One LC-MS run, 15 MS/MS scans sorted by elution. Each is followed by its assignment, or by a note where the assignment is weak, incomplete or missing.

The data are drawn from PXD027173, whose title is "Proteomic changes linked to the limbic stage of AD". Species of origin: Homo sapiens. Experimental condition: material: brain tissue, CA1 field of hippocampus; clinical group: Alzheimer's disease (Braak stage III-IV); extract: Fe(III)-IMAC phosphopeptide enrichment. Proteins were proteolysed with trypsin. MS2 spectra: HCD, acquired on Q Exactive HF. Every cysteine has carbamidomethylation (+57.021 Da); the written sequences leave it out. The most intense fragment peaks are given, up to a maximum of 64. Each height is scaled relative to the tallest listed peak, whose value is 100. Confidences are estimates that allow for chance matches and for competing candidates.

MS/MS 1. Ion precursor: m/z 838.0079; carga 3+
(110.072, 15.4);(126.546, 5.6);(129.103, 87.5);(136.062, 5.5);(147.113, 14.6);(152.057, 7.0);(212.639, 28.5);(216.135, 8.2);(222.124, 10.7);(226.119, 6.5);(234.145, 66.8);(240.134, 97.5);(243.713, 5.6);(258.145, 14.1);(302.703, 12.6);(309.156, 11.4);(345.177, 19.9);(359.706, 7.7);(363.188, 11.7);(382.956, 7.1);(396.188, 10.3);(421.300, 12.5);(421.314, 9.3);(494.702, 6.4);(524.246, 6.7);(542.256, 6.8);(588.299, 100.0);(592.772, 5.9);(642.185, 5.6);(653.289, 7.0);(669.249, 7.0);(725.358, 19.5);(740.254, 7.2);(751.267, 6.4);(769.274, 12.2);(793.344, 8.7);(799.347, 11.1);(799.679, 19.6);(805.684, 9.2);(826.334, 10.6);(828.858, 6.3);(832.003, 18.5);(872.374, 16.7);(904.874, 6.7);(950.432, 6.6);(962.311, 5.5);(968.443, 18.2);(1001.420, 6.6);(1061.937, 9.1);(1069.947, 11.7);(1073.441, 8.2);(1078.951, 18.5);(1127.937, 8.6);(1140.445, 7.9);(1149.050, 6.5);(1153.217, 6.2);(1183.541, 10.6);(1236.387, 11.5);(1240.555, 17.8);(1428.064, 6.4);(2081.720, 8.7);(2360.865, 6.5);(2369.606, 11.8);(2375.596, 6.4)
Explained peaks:
y1 +K 147.11
y2 +S 234.15
y3 +E 363.19
y5 +PQ 588.30
y6 +H 725.36
y8 +EN 968.44
y10 +SQ 1183.54
y11 +G 1240.56
y15++ 828.86
y16++ +S 872.37
y20++ 1127.94
b2 +EK 258.15
b6 769.27
y1-H2O 129.10
y2-H2O 216.14
y3-H2O 345.18
y8-H2O 950.43
y20-H3PO4++ 1078.95
b2-H2O 240.13
b5-H3PO4 542.26
b6-H2O 751.27
b10-H3PO4 1073.44
p-H2O+++ 832.00
internal PQ 226.12
immonium H 110.07
Putative IDs:
#1 EKS[Phospho]SQESGEETGSQENHPQESK [weak, 50%]
#2 EKSS[Phospho]QESGEETGSQENHPQESK [weak, 50%]
From protein: Secretogranin-1 (CHGB, P05060)
Residues: 233-254

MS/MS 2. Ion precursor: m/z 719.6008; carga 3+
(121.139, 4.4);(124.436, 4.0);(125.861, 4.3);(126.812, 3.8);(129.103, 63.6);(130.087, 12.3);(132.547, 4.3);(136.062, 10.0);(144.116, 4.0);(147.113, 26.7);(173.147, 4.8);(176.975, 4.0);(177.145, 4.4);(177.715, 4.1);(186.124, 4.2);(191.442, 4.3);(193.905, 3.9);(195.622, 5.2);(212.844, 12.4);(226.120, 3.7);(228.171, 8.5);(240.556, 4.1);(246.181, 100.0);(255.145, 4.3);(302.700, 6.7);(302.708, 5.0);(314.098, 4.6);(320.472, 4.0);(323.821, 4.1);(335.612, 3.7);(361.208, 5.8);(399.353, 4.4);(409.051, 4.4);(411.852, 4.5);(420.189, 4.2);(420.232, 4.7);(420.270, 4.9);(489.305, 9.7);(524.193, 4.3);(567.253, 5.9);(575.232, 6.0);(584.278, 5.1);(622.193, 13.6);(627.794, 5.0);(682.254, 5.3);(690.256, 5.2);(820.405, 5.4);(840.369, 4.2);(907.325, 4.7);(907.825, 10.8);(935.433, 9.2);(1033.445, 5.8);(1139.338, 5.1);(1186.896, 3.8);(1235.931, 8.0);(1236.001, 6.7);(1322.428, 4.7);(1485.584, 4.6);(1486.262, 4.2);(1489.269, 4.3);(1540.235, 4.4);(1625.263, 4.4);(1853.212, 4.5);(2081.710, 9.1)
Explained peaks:
y1 +K 147.11
y2 +V 246.18
y3 +D 361.21
y4 +K 489.31
y7 +SED 820.41
y8 +D 935.43
b6 682.25
y1-H2O 129.10
y1-NH3 130.09
y2-H2O 228.17
y10-H3PO4++ 567.25
b3-H3PO4 255.15
b6-H3PO4 584.28
b16-H3PO4++ 907.33
Putative IDs:
#1 S[Phospho]GKNSQEDS[Phospho]EDSEDKDVK [moderate, 65%]
#2 SGKNS[Phospho]QEDS[Phospho]EDSEDKDVK [very weak, 35%]
From protein: Nuclear ubiquitous casein and cyclin-dependent kinase substrate 1 (NUCKS1, Q9H1E3)
Residues: 50-67

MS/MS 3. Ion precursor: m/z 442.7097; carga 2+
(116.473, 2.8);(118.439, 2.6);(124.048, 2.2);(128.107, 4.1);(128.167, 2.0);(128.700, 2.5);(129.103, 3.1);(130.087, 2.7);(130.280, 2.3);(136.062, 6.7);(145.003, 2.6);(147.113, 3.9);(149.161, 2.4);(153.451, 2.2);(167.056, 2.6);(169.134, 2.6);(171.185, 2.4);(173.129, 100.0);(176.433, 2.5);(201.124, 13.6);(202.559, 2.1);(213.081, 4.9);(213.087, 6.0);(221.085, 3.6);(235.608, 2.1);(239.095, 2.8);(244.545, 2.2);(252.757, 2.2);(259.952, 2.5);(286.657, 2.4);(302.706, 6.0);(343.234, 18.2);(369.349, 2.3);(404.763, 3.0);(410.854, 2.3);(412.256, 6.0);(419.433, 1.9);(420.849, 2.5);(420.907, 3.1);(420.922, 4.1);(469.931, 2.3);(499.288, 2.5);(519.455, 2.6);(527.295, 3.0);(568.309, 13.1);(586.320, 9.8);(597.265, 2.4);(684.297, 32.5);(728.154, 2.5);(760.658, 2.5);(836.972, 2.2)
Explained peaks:
y1 +K 147.11
y3 +PV 343.23
y5 +SS[Phospho] 597.27
y6 +S 684.30
b2 +SL 201.12
y1-H2O 129.10
y1-NH3 130.09
y4-H3PO4 412.26
y5-H3PO4 499.29
y6-H3PO4 586.32
a2 173.13
Putative IDs:
#1 SLSSS[Phospho]PVK [strong, 90%]
PTMs: phosphorylation on S5
Intensity explained: 61%
From protein: Cdc42 effector protein 4 (CDC42EP4, Q9H3Q1)
Residues: 138-145
Order not shown by the fragments: S1-L2, S4-S5, P6-V7

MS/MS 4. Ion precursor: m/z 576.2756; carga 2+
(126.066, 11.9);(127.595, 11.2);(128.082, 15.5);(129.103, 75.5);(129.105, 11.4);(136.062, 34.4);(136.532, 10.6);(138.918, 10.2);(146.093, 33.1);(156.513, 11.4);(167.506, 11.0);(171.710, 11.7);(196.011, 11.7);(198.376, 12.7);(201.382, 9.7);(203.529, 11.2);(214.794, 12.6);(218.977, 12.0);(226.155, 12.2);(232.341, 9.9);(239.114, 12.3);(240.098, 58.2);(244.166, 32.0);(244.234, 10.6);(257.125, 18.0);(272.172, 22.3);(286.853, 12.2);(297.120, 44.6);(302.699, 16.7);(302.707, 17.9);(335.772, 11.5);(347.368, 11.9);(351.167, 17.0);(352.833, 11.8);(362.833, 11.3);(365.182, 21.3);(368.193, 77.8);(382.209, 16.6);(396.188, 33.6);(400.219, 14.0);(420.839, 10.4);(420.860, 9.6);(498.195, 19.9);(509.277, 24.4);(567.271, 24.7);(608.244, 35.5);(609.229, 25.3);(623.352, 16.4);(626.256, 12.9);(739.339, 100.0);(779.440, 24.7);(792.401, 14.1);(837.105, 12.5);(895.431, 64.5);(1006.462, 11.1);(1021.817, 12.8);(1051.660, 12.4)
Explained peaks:
y2 +PK 244.17
y4 +SS[Phospho] 498.20
y5 +Q 626.26
y6 +L 739.34
y8 +GV 895.43
b2 +QQ 257.13
y1-H2O 129.10
y2-H2O 226.16
y4-H3PO4 400.22
y5-H2O 608.24
y5-NH3 609.23
y9-NH3 1006.46
b2-H2O 239.11
b2-NH3 240.10
b3-NH3 297.12
b4-NH3 396.19
b5-NH3 509.28
p-H2O++ 567.27
Putative IDs:
#1 QQGVLQSS[Phospho]PK [strong, 95%]
#2 QQGVLQS[Phospho]SPK [very weak, 5%]
PTMs: phosphorylation on S8
Intensity explained: 50%
From protein: Phospholipid phosphatase-related protein type 4 (PLPPR4, Q7Z2D5)
Residues: 585-594
Order not shown by the fragments: G3-V4, S7-S8, P9-K10

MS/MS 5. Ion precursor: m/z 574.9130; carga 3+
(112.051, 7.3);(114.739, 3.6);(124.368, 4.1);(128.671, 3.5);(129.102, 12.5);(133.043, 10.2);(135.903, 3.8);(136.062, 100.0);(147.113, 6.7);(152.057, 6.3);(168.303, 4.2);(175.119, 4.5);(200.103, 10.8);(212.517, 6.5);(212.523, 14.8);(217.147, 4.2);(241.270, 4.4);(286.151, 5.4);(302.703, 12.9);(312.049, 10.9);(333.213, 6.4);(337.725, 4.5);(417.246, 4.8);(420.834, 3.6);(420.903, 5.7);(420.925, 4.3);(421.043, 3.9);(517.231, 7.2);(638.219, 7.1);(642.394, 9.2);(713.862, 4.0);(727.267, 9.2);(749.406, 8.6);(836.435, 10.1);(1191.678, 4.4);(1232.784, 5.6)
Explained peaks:
y1 +K 147.11
y3 +SV 333.21
y7 749.41
y8 +S 836.44
b7 727.27
y1-H2O 129.10
b6-H2O 638.22
immonium C(cam) 133.04
Putative IDs:
#1 KSS[Phospho]DASACSSSEISVK [weak, 40%]
#2 KS[Phospho]SDASACSSSEISVK [very weak, 35%]
#3 KSSDAS[Phospho]ACSSSEISVK [very weak, 10%]
From protein: Isoform 5 of cAMP-dependent protein kinase catalytic subunit beta (PRKACB, P22694-5)
Residues: 5-20

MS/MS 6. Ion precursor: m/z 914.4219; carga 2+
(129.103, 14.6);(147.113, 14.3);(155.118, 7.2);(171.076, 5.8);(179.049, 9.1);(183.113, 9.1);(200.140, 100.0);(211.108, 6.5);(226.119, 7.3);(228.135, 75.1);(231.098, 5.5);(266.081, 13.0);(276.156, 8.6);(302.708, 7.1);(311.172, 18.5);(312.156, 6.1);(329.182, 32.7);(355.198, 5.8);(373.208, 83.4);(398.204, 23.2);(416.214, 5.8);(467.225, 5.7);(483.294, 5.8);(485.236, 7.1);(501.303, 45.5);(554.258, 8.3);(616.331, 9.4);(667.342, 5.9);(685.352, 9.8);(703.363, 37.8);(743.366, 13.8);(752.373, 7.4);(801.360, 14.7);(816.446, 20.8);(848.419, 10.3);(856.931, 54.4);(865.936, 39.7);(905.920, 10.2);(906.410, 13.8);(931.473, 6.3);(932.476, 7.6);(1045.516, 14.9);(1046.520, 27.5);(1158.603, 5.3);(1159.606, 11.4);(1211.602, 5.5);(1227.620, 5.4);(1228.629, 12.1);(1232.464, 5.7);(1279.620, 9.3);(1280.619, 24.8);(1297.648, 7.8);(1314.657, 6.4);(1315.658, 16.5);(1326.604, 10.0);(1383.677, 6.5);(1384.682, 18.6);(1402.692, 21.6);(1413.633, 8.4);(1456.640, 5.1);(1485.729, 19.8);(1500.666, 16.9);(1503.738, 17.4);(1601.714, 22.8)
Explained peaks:
y1 +K 147.11
y2 +E 276.16
y3 +P 373.21
y4 +K 501.30
y5 +D 616.33
y6 +S 703.36
y7 +I 816.45
y8 +D 931.47
y9 +N 1045.52
y10 +L 1158.60
b2 +NL 228.14
b3 +T 329.18
b4 +S 416.21
y1-H2O 129.10
y3-H2O 355.20
y4-H2O 483.29
y11-H3PO4 1227.62
y12-H3PO4 1314.66
b2-NH3 211.11
b3-H2O 311.17
b3-NH3 312.16
b4-H2O 398.20
b5-H2O 485.24
b7-H3PO4 685.35
a2 200.14
Putative IDs:
#1 NLTSSS[Phospho]LNDISDKPEK [moderate, 80%]
#2 NLTSS[Phospho]SLNDISDKPEK [very weak, 20%]
From protein: Electrogenic sodium bicarbonate cotransporter 1 (SLC4A4, Q9Y6R1)
Residues: 252-267

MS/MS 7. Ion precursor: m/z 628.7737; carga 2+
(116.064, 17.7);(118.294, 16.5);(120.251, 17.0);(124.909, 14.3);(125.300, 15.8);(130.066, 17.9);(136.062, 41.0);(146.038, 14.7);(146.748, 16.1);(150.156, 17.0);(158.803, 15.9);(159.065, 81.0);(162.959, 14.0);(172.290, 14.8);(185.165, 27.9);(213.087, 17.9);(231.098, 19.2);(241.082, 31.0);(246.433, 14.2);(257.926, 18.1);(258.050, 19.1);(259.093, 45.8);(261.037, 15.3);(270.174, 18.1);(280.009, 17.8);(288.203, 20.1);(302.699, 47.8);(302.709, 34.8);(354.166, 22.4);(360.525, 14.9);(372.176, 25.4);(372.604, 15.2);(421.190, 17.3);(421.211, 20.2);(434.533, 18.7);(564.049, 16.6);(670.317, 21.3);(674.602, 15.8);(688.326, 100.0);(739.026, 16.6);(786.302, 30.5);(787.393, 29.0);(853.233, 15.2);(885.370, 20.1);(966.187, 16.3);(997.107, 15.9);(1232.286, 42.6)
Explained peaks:
y2 +LR 288.20
y6 786.30
y7 +V 885.37
b2 +EE 259.09
b3 +L 372.18
y6-H3PO4 688.33
y7-H3PO4 787.39
b2-H2O 241.08
b3-H2O 354.17
a2 231.10
Putative IDs:
#1 EELVSS[Phospho]DELR [weak, 50%]
#2 EELVS[Phospho]SDELR [very weak, 35%]
From protein: Oxidation resistance protein 1 (OXR1, Q8N573)
Residues: 350-359

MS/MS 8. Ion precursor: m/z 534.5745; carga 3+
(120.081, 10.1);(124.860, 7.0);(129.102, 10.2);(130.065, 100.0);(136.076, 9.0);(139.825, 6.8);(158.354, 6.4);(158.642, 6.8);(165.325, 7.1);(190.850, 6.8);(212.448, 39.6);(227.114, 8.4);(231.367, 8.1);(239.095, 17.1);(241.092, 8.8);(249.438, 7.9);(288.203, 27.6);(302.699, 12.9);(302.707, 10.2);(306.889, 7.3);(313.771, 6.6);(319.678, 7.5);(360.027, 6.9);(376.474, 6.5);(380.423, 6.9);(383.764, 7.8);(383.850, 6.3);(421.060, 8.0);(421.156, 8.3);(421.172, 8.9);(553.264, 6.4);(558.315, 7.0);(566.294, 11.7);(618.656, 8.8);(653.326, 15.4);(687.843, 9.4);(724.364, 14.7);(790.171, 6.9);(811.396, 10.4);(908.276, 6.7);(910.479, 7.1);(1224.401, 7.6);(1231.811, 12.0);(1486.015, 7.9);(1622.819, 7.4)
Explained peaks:
y2 +LR 288.20
y4 +YD 566.29
y5 +S 653.33
y6 +A 724.36
y7 +S 811.40
b2-NH3 227.11
immonium Y 136.08
Putative IDs:
#1 SRPWS[Phospho]PSASYDLR [strong, 85%]
PTMs: phosphorylation on S5
Intensity explained: 18%
From protein: Anion exchange protein 3 (SLC4A3, P48751)
Residues: 220-232
Order not shown by the fragments: S1-P6, Y10-D11, L12-R13

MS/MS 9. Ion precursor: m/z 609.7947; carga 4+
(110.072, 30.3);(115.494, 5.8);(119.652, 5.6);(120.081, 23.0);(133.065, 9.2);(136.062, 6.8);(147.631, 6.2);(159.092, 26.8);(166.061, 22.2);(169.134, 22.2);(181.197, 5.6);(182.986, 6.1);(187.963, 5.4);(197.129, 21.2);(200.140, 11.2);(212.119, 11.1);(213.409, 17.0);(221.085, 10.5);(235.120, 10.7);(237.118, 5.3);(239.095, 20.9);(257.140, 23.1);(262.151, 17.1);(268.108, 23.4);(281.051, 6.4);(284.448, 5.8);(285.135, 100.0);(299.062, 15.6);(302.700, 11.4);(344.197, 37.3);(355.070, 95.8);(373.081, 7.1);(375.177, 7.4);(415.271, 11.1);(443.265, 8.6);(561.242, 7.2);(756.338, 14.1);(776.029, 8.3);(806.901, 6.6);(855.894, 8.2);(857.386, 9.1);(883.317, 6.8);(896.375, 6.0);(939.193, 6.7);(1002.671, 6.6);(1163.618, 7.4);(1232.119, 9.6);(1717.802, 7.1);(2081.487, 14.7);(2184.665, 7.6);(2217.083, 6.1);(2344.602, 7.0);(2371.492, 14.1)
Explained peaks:
y2 +SR 262.15
y6 756.34
y7 +T 857.39
b2 +FH 285.14
a2 257.14
internal PVF 344.20
internal PVFV 443.27
immonium H 110.07
immonium F 120.08
Putative IDs:
#1 FHPVFVPHS[Phospho]APAVLTHNNESR [weak, 60%]

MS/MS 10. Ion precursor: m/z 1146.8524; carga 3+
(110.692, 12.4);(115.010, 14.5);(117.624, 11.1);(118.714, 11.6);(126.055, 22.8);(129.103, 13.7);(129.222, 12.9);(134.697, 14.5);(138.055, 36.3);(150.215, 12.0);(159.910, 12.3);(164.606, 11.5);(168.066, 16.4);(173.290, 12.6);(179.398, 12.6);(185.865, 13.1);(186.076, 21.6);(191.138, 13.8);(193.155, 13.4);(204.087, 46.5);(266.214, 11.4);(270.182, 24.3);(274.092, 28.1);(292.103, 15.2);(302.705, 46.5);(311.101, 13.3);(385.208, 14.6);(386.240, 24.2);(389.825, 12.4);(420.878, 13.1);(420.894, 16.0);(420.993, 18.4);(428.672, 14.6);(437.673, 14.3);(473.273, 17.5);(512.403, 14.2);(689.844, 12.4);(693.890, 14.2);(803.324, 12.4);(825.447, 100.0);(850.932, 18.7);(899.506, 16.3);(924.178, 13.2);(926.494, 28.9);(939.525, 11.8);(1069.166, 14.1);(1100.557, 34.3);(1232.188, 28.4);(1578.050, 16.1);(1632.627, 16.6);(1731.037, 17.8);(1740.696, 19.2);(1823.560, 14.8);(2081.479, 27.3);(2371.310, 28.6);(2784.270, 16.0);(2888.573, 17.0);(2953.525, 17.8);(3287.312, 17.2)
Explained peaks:
y4 386.24
y5 +S 473.27
y9 825.45
y10 +T 926.49
y12 +SS 1100.56
b3 +VGI 270.18
a2 129.10
Putative IDs:
#1 VGIVEPSSATSGDSDDAAPSGS[Phospho]GTLSSTPPSASPAAK [very weak, 10%]
#2 VGIVEPSSATSGDSDDAAPSGSGT[Phospho]LSSTPPSASPAAK [very weak, 10%]
#3 VGIVEPSSATSGDSDDAAPS[Phospho]GSGTLSSTPPSASPAAK [very weak, 10%]
#4 VGIVEPS[Phospho]SATSGDSDDAAPSGSGTLSSTPPSASPAAK [very weak, 5%]

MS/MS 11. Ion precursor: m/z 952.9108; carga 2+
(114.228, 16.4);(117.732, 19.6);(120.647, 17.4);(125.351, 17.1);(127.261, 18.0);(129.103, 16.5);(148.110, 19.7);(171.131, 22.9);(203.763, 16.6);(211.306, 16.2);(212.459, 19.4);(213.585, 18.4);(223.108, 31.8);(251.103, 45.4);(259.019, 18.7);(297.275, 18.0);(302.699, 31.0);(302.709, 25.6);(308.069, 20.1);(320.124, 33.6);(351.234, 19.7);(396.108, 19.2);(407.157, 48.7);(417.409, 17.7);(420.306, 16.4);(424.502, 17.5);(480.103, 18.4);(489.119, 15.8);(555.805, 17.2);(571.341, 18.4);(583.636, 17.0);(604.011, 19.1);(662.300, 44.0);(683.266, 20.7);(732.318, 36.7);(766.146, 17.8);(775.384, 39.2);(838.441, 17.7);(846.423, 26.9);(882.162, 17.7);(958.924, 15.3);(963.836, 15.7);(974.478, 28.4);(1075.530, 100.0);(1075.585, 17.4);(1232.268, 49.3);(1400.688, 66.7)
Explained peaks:
y5 662.30
y6 +I 775.38
y7 +A 846.42
y8 +Q 974.48
y9 +T 1075.53
y12 +PDI 1400.69
b2 +SY 251.10
y1-H2O 129.10
b3-H2O 320.12
b4-H3PO4 407.16
b7-H3PO4 732.32
a2 223.11
Putative IDs:
#1 SYSS[Phospho]PDITQAIQEEEK [weak, 45%]
#2 SYS[Phospho]SPDITQAIQEEEK [weak, 40%]
From protein: Ubiquitin carboxyl-terminal hydrolase 8 (USP8, P40818)
Residues: 716-731

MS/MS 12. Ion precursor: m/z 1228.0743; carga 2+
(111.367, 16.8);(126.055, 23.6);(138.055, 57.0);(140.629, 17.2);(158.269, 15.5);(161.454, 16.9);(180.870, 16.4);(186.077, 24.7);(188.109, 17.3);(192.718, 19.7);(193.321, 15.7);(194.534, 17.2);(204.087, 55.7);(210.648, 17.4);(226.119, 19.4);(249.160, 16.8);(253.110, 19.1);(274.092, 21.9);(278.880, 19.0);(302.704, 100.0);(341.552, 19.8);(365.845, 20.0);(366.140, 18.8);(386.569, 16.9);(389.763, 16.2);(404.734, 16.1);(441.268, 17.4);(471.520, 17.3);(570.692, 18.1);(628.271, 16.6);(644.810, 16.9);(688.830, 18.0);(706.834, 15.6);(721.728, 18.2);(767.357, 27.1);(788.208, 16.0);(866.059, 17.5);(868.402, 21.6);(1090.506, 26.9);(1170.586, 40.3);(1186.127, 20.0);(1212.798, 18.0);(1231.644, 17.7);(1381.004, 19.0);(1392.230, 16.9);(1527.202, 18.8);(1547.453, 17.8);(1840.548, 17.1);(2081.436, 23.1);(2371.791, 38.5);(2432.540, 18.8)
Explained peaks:
y7 767.36
y8 +T 868.40
y11 +HIL 1231.64
a2 249.16
Putative IDs:
#1 YLPGAITS[Phospho]PDEHILTPDSSFSK [weak, 40%]
#2 YLPGAIT[Phospho]SPDEHILTPDSSFSK [very weak, 20%]

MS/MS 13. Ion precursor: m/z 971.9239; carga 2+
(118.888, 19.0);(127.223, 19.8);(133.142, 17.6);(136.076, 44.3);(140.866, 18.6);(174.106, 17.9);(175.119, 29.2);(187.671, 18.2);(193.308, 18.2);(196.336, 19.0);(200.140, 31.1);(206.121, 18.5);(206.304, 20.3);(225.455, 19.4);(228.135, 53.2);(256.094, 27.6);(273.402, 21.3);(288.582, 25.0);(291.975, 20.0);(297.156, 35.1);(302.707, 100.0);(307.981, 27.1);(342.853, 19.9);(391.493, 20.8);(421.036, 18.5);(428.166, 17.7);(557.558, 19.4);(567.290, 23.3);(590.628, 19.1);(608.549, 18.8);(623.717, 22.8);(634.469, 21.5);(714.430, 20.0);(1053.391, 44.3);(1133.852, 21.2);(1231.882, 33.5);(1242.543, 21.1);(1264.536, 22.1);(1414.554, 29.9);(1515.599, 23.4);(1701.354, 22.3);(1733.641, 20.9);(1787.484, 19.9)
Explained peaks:
y1 +R 175.12
y9 1053.39
y12 +DFV 1414.55
y13 +T 1515.60
b2 +NL 228.14
y5-H3PO4 567.29
b3-H2O 297.16
a2 200.14
Putative IDs:
#1 NLSLTDFVGDESPS[Phospho]PER [moderate, 70%]
#2 NLSLTDFVGDES[Phospho]PSPER [very weak, 20%]
From protein: Protein prune homolog 2 (PRUNE2, Q8WUY3)
Residues: 584-600

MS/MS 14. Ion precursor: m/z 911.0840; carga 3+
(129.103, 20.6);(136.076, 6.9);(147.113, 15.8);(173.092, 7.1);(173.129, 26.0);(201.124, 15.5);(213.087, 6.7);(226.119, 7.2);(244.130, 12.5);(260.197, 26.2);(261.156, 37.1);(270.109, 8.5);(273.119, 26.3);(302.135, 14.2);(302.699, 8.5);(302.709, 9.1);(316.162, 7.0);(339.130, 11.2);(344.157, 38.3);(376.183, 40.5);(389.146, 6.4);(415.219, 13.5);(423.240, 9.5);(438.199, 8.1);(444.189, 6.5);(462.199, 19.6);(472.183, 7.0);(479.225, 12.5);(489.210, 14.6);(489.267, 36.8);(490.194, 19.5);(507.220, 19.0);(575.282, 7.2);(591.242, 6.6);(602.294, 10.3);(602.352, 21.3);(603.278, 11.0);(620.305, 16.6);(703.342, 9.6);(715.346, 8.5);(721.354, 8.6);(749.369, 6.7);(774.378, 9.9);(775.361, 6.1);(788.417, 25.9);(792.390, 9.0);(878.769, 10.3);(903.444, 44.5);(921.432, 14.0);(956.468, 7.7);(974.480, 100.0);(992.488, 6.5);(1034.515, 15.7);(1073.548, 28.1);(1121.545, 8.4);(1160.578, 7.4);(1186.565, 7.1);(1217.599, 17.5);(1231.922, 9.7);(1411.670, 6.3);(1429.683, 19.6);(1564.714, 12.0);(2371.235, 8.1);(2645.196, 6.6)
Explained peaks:
y1 +K 147.11
y2 +N 261.16
y3 +D 376.18
y4 +L 489.27
y5 +I 602.35
y7 +GE 788.42
y8 +D 903.44
y9 +A 974.48
y10 +V 1073.55
y11 +S 1160.58
y12 +G 1217.60
y14 +PD 1429.68
y14++ 715.35
b3 +TGN 273.12
b4 +A 344.16
b5 +Y 507.22
b6 +L 620.31
b7 +T 721.35
b8 +A 792.39
b9 +E 921.43
b10 +L 1034.52
b11 +S 1121.55
y1-H2O 129.10
y2-NH3 244.13
y9-H2O 956.47
y9-NH3++ 479.23
y14-H2O 1411.67
b5-H2O 489.21
b5-NH3 490.19
b6-H2O 602.29
b6-NH3 603.28
b7-H2O 703.34
b8-H2O 774.38
b8-NH3 775.36
a4 316.16
internal TA 173.09
internal LS-CO 173.13
internal LS 201.12
internal PD 213.09
internal PDG 270.11
internal TAE 302.14
internal LTAE 415.22
immonium Y 136.08
Putative IDs:
#1 TGNAYLTAELST[Phospho]PDGSVADGEILDNK [strong, 95%]
PTMs: phosphorylation on T12
Intensity explained: 80%
From protein: Tripartite motif-containing protein 2 (TRIM2, Q9C040)
Residues: 360-385
Order not shown by the fragments: T1-N3, P13-D14, G20-E21

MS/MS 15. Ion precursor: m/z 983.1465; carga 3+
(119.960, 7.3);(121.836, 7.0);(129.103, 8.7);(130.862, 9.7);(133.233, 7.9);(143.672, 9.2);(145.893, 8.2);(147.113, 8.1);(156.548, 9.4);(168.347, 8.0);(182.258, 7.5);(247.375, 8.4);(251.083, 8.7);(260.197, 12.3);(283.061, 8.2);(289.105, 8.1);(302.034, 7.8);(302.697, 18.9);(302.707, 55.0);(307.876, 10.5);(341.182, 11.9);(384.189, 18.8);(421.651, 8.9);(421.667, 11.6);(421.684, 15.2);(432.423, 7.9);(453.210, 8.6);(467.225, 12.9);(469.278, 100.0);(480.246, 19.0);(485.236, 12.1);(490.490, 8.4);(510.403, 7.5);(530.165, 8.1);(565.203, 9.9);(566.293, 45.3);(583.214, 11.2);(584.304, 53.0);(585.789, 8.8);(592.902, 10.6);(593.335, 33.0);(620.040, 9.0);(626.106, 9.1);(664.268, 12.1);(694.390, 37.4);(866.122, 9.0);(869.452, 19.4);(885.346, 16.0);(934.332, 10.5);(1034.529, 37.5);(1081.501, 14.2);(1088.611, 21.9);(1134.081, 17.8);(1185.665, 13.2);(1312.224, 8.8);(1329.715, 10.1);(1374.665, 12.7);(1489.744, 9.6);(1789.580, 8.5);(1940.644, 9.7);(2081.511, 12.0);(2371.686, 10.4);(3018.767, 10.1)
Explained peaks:
y1 +K 147.11
y4 +PPQ 469.28
y7 +PGA 694.39
y11 1088.61
y12 +P 1185.67
y12++ 593.34
y14 +SG 1329.72
y15 +C 1489.74
y21++ 1034.53
b5 583.21
y1-H2O 129.10
b4-H3PO4 384.19
b5-H3PO4 485.24
b5-H2O 565.20
b6-H3PO4 584.30
b6-H2O 664.27
internal PPGLD 480.25
Putative IDs:
#1 S[Phospho]NSLTVPTPPGLDVCSGPPSPLPGAPPQK [weak, 45%]
#2 SNS[Phospho]LTVPTPPGLDVCSGPPSPLPGAPPQK [weak, 40%]
#3 SNSLT[Phospho]VPTPPGLDVCSGPPSPLPGAPPQK [very weak, 5%]